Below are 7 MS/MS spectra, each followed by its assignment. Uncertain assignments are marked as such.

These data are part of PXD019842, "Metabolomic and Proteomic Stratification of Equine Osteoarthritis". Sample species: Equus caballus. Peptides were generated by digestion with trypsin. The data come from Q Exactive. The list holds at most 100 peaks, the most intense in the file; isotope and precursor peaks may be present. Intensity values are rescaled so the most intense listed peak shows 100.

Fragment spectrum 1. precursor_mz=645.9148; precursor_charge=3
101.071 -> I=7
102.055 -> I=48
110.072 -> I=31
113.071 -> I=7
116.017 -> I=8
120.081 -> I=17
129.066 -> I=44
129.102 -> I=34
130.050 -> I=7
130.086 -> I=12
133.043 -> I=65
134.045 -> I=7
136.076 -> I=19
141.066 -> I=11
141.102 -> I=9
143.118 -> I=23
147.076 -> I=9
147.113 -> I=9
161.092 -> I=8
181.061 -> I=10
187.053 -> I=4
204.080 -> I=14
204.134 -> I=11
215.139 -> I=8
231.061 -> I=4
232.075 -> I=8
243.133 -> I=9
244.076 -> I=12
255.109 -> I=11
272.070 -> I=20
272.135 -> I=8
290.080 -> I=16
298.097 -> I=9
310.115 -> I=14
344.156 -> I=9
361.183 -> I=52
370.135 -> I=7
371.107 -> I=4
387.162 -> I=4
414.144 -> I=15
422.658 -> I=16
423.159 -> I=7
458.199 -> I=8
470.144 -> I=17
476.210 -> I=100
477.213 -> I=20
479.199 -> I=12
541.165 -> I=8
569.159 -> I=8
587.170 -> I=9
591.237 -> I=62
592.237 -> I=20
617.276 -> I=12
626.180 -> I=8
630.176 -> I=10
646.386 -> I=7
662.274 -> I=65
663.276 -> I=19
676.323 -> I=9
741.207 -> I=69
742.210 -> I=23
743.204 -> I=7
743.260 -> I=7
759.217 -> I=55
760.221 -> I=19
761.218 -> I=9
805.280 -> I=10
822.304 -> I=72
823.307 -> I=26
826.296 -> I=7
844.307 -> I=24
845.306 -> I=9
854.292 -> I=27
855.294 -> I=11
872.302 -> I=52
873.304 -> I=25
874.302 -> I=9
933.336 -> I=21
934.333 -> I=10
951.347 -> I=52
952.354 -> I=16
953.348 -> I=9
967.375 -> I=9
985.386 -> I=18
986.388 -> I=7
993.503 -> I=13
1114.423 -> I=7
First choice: EC[Carbamidomethyl]C[Carbamidomethyl]HGDLLEC[Carbamidomethyl]ADDRAD 99%
Modifications: carbamidomethylation on C2, carbamidomethylation on C3 and carbamidomethylation on C10
Precursor mass error: +1.7 ppm
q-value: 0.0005
Measured neutral mass: 1934.723 Da
Order not fixed by the main ion series: E1-C2, C3-H4, G5-D6, R14-D16
Ion assignments:
* 361.183 = y3
* 476.210 = y4
* 591.237 = y5
* 662.274 = y6
* 822.304 = y7
* 951.347 = y8
* 290.080 = b2
* 587.170 = b4
* 759.217 = b6
* 872.302 = b7
* 985.386 = b8
* 1114.423 = b9
* 344.156 = y3-NH3
* 458.199 = y4-H2O
* 805.280 = y7-NH3
* 933.336 = y8-H2O
* 272.070 = b2-H2O
* 569.159 = b4-H2O
* 626.180 = b5-H2O
* 741.207 = b6-H2O
* 371.107 = b6-H2O 2+
* 854.292 = b7-H2O
* 967.375 = b8-H2O
* 102.055 = a1
* 844.307 = a7
* 204.080 = internal C[Carbamidomethyl]A-CO
* 215.139 = internal LE-CO
* 231.061 = internal DD
* 232.075 = internal C[Carbamidomethyl]A
* 243.133 = internal LE
* 272.135 = internal DR
* 298.097 = internal C[Carbamidomethyl]H
* 310.115 = internal HGD
* 387.162 = internal DDR
* 470.144 = internal C[Carbamidomethyl]HGD
* 110.072 = imm(H)
* 133.043 = imm(C(cam))
* 134.045 = imm(C(cam)) isotope
* 477.213 = y4 isotope
* 592.237 = y5 isotope
* 663.276 = y6 isotope
* 742.210 = b6-H2O isotope
* 760.221 = b6 isotope
* 761.218 = b6 2nd isotope
* 823.307 = y7 isotope
* 845.306 = a7 isotope
* 855.294 = b7-H2O isotope
* 873.304 = b7 isotope
* 874.302 = b7 2nd isotope
* 934.333 = y8-H2O isotope
* 952.354 = y8 isotope
* 986.388 = b8 isotope

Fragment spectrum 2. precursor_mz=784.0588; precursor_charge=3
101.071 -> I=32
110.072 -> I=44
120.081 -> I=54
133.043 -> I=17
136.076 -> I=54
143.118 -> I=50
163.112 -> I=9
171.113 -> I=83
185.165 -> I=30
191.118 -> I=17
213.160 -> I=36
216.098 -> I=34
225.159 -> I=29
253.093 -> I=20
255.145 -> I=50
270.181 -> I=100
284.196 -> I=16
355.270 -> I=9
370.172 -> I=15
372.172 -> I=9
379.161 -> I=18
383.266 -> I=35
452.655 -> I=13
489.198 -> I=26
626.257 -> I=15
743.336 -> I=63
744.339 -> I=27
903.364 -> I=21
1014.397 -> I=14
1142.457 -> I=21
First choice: GLVLVAFSQYLQQC[Carbamidomethyl]PFEDHV 90%
Modifications: carbamidomethylation on C14
Precursor mass error: +3.5 ppm
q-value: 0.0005
Source protein: Albumin (ALB, P35747)
Location: 45-64
Measured neutral mass: 2349.155 Da
Order not fixed by the main ion series: G1-L2, V5-Q13, P15-E17, H19-V20
Ion assignments:
* 255.145 = y2
* 370.172 = y3
* 743.336 = y6
* 372.172 = y6 2+
* 903.364 = y7
* 171.113 = b2
* 270.181 = b3
* 383.266 = b4
* 1014.397 = y8-NH3
* 1142.457 = y9-NH3
* 143.118 = a2
* 355.270 = a4
* 185.165 = internal LV-CO
* 213.160 = internal LV
* 216.098 = internal SQ
* 253.093 = internal DH
* 284.196 = internal LVA
* 379.161 = internal SQY
* 489.198 = internal PFED
* 626.257 = internal PFEDH
* 101.071 = imm(Q)
* 110.072 = imm(H)
* 120.081 = imm(F)
* 133.043 = imm(C(cam))
* 136.076 = imm(Y)
* 744.339 = y6 isotope

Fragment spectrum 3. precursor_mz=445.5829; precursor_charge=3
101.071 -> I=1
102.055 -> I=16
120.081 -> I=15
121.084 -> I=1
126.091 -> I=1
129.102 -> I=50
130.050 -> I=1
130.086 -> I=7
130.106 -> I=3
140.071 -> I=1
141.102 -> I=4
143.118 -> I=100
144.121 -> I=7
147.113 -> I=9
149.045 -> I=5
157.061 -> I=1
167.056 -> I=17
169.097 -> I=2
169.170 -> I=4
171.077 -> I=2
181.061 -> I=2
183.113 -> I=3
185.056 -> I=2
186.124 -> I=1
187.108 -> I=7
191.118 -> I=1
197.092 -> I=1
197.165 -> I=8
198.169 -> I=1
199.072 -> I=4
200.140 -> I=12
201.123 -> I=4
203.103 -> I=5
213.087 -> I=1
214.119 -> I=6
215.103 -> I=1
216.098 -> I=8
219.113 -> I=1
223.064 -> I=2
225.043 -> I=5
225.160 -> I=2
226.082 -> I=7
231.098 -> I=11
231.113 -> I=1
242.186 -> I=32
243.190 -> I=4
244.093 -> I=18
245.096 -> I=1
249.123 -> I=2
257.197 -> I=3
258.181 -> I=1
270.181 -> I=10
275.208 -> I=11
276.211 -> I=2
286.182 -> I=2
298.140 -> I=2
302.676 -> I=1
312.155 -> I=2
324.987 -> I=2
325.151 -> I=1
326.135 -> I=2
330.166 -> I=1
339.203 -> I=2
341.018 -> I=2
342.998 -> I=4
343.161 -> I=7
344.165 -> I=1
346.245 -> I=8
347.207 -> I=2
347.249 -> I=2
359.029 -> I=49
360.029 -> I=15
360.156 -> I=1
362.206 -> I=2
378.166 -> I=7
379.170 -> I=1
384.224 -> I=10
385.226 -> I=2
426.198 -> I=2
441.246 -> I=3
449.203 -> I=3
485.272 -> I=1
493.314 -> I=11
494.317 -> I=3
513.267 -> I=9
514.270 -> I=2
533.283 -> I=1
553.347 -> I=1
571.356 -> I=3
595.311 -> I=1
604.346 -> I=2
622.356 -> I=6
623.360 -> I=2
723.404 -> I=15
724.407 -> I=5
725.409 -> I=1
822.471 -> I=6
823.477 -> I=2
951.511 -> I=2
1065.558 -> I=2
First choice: [Carbamidomethyl]-LVNEVTEFAKK 70%; else something unlisted 30%
Measured neutral mass: 1333.727 Da
Ion assignments:
* 147.113 = y1
* 275.208 = y2
* 346.245 = y3
* 493.314 = y4
* 622.356 = y5
* 723.404 = y6
* 362.206 = y6 2+
* 822.471 = y7
* 951.511 = y8
* 1065.558 = y9
* 533.283 = y9 2+
* 270.181 = b2
* 384.224 = b3
* 513.267 = b4
* 129.102 = y1-H2O
* 130.086 = y1-NH3
* 257.197 = y2-H2O
* 258.181 = y2-NH3
* 604.346 = y5-H2O
* 302.676 = y5-H2O 2+
* 595.311 = b5-NH3
* 143.118 = a1
* 242.186 = a2
* 485.272 = a4
* 183.113 = internal VT-H2O
* 186.124 = internal VN-CO
* 191.118 = internal FA-CO
* 200.140 = internal AK
* 201.123 = internal VT
* 203.103 = internal TE-CO
* 213.087 = internal TE-H2O
* 214.119 = internal VN
* 216.098 = internal NE-CO
* 219.113 = internal FA
* 226.082 = internal NE-H2O
* 231.098 = internal TE
* 244.093 = internal NE
* 312.155 = internal EVT-H2O
* 325.151 = internal VNE-H2O
* 330.166 = internal EVT
* 343.161 = internal VNE
* 347.207 = internal FAK
* 360.156 = internal TEF-H2O
* 378.166 = internal TEF
* 449.203 = internal TEFA
* 102.055 = imm(E)
* 120.081 = imm(F)
* 121.084 = imm(F) isotope
* 130.106 = y1-H2O isotope
* 144.121 = a1 isotope
* 243.190 = a2 isotope
* 245.096 = internal NE isotope
* 276.211 = y2 isotope
* 344.165 = internal VNE isotope
* 347.249 = y3 isotope
* 379.170 = internal TEF isotope
* 385.226 = b3 isotope
* 494.317 = y4 isotope
* 514.270 = b4 isotope
* 623.360 = y5 isotope
* 724.407 = y6 isotope
* 725.409 = y6 2nd isotope
* 823.477 = y7 isotope

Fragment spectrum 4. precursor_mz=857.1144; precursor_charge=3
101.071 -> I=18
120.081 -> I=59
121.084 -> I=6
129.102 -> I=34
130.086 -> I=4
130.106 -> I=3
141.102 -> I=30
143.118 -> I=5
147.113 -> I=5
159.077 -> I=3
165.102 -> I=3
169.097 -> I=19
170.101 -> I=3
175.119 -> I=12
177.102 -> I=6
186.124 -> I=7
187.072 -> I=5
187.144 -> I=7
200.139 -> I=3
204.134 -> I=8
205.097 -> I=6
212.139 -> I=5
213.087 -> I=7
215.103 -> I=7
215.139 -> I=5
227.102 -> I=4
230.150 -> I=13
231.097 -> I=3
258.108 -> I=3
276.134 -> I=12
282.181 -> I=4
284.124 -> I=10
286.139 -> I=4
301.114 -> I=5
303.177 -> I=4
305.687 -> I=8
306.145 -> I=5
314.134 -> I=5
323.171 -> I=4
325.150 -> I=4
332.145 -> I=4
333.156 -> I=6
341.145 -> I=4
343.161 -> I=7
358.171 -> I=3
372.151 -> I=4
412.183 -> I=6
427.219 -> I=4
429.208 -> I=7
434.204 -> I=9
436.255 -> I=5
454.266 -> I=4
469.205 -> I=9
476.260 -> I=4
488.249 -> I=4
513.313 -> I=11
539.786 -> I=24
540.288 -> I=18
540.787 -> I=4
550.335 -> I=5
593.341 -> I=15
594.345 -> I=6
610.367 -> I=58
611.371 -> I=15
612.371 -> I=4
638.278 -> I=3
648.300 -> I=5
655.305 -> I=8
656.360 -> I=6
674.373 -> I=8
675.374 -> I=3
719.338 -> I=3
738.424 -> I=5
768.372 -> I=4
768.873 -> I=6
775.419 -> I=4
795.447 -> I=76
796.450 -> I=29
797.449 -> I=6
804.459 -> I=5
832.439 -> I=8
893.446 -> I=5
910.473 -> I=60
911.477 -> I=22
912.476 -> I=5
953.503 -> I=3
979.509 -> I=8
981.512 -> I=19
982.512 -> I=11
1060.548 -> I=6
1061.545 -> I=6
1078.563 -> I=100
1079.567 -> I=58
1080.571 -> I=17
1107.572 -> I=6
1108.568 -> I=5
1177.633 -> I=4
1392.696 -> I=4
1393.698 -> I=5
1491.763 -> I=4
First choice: TKTETITGFQVDAVPAN[Deamidated]GQPPIQR 99%
Modifications: deamidation on N17
Precursor mass error: +1.2 ppm
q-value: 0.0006
Source protein: Fibronectin (FN1, Q28377)
Location: 1927-1950
Measured neutral mass: 2568.321 Da
Order not fixed by the main ion series: T1-K2, T3-I6, V11-A13, P21-I22
Ion assignments:
* 175.119 = y1
* 303.177 = y2
* 513.313 = y4
* 610.367 = y5
* 305.687 = y5 2+
* 738.424 = y6
* 795.447 = y7
* 910.473 = y8
* 981.512 = y9
* 1078.563 = y10
* 539.786 = y10 2+
* 1177.633 = y11
* 230.150 = b2
* 674.373 = b6
* 775.419 = b7
* 832.439 = b8
* 979.509 = b9
* 1107.572 = b10
* 1392.696 = b13
* 1491.763 = b14
* 593.341 = y5-NH3
* 893.446 = y8-NH3
* 1061.545 = y10-NH3
* 212.139 = b2-H2O
* 656.360 = b6-H2O
* 1079.567 = a10
* 141.102 = internal PA-CO
* 159.077 = internal TG
* 169.097 = internal PA
* 177.102 = internal GF-CO
* 187.072 = internal DA
* 187.144 = internal TI-CO
* 205.097 = internal GF
* 213.087 = internal TE-H2O
* 215.103 = internal VD
* 215.139 = internal TI
* 231.097 = internal TE
* 276.134 = internal FQ
* 284.124 = internal PAN[Deamidated]
* 286.139 = internal VDA
* 301.114 = internal N[Deamidated]GQ
* 306.145 = internal TGF
* 314.134 = internal TET-H2O
* 323.171 = internal QPP
* 332.145 = internal TET
* 333.156 = internal GFQ
* 341.145 = internal PAN[Deamidated]G
* 343.161 = internal QVD
* 372.151 = internal AN[Deamidated]GQ
* 434.204 = internal TGFQ
* 436.255 = internal QPPI
* 469.205 = internal PAN[Deamidated]GQ
* 101.071 = imm(Q)
* 120.081 = imm(F)
* 121.084 = imm(F) isotope
* 170.101 = internal PA isotope
* 540.288 = y10 2+ isotope
* 540.787 = y10 2+ 2nd isotope
* 594.345 = y5-NH3 isotope
* 611.371 = y5 isotope
* 612.371 = y5 2nd isotope
* 675.374 = b6 isotope
* 796.450 = y7 isotope
* 797.449 = y7 2nd isotope
* 911.477 = y8 isotope
* 912.476 = y8 2nd isotope
* 982.512 = y9 isotope
* 1080.571 = a10 isotope
* 1108.568 = b10 isotope
* 1393.698 = b13 isotope

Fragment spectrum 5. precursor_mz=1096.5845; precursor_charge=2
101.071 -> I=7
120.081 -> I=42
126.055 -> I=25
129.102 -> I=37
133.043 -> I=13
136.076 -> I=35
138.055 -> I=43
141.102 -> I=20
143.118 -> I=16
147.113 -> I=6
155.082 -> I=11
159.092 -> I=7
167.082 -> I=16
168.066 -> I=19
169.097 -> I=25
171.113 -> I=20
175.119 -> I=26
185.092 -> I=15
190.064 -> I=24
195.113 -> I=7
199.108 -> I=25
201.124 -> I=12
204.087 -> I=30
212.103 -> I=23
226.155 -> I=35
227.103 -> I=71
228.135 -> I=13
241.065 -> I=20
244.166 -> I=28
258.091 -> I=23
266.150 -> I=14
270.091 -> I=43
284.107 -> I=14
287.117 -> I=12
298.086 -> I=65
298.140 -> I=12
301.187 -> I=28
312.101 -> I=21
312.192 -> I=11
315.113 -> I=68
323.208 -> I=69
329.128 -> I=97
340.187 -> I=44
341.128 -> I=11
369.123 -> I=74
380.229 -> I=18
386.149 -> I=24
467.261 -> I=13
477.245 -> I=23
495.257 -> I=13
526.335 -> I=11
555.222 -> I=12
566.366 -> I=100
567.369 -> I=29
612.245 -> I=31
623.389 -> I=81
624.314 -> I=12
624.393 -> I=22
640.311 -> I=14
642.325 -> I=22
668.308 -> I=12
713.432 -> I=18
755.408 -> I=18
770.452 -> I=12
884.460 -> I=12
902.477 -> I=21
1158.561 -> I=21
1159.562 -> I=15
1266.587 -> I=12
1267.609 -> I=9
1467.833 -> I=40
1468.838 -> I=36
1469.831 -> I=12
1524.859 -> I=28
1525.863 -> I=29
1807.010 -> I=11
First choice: C[Carbamidomethyl]PAPELPGGPSVFIFPPK[Carbamidomethyl]PK 35%; else something unlisted 65%
Measured neutral mass: 2191.154 Da
Ion assignments:
* 147.113 = y1
* 244.166 = y2
* 526.335 = y4
* 623.389 = y5
* 770.452 = y6
* 1524.859 = y14
* 258.091 = b2
* 329.128 = b3
* 555.222 = b5
* 668.308 = b6
* 129.102 = y1-H2O
* 226.155 = y2-H2O
* 133.043 = a1
* 640.311 = a6
* 120.081 = imm(F)
* 624.393 = y5 isotope
* 1525.863 = y14 isotope

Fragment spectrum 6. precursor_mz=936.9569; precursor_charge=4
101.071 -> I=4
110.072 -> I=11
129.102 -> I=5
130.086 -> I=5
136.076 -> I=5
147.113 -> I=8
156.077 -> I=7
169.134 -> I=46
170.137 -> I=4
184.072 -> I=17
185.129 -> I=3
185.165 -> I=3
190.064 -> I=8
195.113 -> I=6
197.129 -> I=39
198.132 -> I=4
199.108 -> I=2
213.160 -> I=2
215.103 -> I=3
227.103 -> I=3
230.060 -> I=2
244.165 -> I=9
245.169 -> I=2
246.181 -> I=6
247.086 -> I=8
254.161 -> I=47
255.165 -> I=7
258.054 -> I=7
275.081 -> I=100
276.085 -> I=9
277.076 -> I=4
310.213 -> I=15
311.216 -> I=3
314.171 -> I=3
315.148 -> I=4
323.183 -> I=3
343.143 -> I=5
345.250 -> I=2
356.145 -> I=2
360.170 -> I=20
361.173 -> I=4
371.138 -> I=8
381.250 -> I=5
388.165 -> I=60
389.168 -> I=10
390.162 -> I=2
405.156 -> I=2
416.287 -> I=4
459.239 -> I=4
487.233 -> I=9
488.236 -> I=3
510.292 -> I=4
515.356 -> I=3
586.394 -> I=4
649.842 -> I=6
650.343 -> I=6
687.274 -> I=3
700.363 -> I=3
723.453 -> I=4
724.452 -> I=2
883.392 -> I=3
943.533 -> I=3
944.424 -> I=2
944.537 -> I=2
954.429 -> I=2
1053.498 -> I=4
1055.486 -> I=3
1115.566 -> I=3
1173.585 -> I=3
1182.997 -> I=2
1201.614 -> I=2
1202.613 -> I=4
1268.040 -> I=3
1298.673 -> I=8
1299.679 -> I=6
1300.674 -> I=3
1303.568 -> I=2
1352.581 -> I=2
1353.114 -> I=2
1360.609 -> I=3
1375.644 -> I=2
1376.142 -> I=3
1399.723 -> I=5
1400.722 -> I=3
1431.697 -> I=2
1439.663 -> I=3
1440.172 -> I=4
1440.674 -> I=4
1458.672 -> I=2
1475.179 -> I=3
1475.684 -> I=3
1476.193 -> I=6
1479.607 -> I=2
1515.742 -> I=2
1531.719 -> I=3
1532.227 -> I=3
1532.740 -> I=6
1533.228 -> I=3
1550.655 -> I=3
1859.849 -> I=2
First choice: [Carbamidomethyl]-C[Carbamidomethyl]GLVPVLAENYETRPGSAC[Carbamidomethyl]VDTPEEGYHAVAVVK 70%; else something unlisted 30%
Measured neutral mass: 3743.798 Da
Ion assignments:
* 147.113 = y1
* 246.181 = y2
* 345.250 = y3
* 416.287 = y4
* 515.356 = y5
* 586.394 = y6
* 723.453 = y7
* 943.533 = y9
* 1201.614 = y11
* 1298.673 = y12
* 649.842 = y12 2+
* 1399.723 = y13
* 700.363 = y13 2+
* 1439.663 = y26 2+
* 1475.179 = y27 2+
* 1531.719 = y28 2+
* 275.081 = b2
* 388.165 = b3
* 487.233 = b4
* 129.102 = y1-H2O
* 130.086 = y1-NH3
* 190.064 = a1
* 247.086 = a2
* 360.170 = a3
* 459.239 = a4
* 169.134 = internal VP-CO
* 185.129 = internal LA
* 185.165 = internal LV-CO
* 197.129 = internal VP
* 199.108 = internal TP
* 213.160 = internal LV
* 215.103 = internal VD
* 227.103 = internal PE
* 254.161 = internal RP
* 310.213 = internal LVP
* 314.171 = internal LAE
* 356.145 = internal PEE
* 381.250 = internal PVLA
* 510.292 = internal PVLAE
* 110.072 = imm(H)
* 136.076 = imm(Y)
* 170.137 = internal VP-CO isotope
* 198.132 = internal VP isotope
* 255.165 = internal RP isotope
* 276.085 = b2 isotope
* 311.216 = internal LVP isotope
* 361.173 = a3 isotope
* 389.168 = b3 isotope
* 488.236 = b4 isotope
* 650.343 = y12 2+ isotope
* 724.452 = y7 isotope
* 944.537 = y9 isotope
* 1299.679 = y12 isotope
* 1300.674 = y12 2nd isotope
* 1400.722 = y13 isotope
* 1440.172 = y26 2+ isotope
* 1440.674 = y26 2+ 2nd isotope
* 1475.684 = y27 2+ isotope
* 1476.193 = y27 2+ 2nd isotope
* 1532.227 = y28 2+ isotope
* 1532.740 = y28 2+ 2nd isotope

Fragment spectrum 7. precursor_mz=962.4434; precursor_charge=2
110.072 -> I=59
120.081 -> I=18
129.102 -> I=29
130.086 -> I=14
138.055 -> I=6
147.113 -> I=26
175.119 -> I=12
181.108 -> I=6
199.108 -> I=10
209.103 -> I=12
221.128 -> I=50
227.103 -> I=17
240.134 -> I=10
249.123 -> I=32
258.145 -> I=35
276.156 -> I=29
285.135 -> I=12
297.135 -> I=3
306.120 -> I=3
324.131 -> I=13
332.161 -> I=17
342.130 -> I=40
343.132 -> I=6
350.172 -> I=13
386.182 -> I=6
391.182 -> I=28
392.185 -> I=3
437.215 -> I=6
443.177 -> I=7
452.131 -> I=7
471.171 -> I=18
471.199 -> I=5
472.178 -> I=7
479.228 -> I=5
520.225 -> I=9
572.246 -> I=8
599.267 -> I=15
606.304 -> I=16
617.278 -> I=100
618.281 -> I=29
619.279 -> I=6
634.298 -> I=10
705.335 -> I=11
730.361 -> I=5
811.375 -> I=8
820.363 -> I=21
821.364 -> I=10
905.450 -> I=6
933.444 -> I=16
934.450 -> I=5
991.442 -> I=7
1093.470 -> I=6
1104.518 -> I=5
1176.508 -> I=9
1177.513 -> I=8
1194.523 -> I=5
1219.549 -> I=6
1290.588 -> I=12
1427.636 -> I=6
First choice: TFTFHADIC[Carbamidomethyl]TLPEDEK 99%
Modifications: carbamidomethylation on C9
Precursor mass error: +0.1 ppm
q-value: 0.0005
Source protein: Albumin (ALB, P35747)
Location: 529-544
Measured neutral mass: 1922.872 Da
Order not fixed by the main ion series: T1-F2
Ion assignments:
* 147.113 = y1
* 276.156 = y2
* 391.182 = y3
* 520.225 = y4
* 617.278 = y5
* 730.361 = y6
* 991.442 = y8
* 1104.518 = y9
* 1219.549 = y10
* 1290.588 = y11
* 1427.636 = y12
* 249.123 = b2
* 350.172 = b3
* 634.298 = b5
* 705.335 = b6
* 820.363 = b7
* 933.444 = b8
* 1093.470 = b9
* 1194.523 = b10
* 129.102 = y1-H2O
* 130.086 = y1-NH3
* 258.145 = y2-H2O
* 599.267 = y5-H2O
* 332.161 = b3-H2O
* 479.228 = b4-H2O
* 1176.508 = b10-H2O
* 221.128 = a2
* 606.304 = a5
* 905.450 = a8
* 181.108 = internal HA-CO
* 199.108 = internal PE-CO
* 209.103 = internal HA
* 227.103 = internal PE
* 285.135 = internal FH
* 324.131 = internal HAD
* 342.130 = internal PED
* 386.182 = internal TFH
* 437.215 = internal HADI
* 471.171 = internal PEDE
* 471.199 = internal FHAD
* 110.072 = imm(H)
* 120.081 = imm(F)
* 343.132 = internal PED isotope
* 392.185 = y3 isotope
* 472.178 = internal PEDE isotope
* 618.281 = y5 isotope
* 619.279 = y5 2nd isotope
* 821.364 = b7 isotope
* 934.450 = b8 isotope
* 1177.513 = b10-H2O isotope